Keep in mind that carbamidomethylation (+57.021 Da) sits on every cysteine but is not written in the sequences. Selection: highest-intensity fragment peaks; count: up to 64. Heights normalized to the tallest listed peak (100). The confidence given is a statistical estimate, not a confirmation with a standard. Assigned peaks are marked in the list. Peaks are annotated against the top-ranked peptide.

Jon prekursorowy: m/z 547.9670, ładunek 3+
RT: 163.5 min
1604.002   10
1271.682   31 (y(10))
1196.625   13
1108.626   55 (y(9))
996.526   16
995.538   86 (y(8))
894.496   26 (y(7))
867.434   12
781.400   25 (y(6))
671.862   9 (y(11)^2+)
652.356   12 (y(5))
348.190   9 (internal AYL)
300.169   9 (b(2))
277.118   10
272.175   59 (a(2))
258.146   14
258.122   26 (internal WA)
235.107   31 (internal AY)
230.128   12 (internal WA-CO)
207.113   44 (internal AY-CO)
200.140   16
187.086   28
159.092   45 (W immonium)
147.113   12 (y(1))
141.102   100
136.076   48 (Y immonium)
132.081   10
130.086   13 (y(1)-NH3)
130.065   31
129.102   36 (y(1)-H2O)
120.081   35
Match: LWAYLTIEQLLEK, carrying a sodium ion in place of a proton (+21.982 Da) at an undetermined site - fairly high

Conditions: Enzyme: trypsin. Instrument for these spectra: Q Exactive Plus.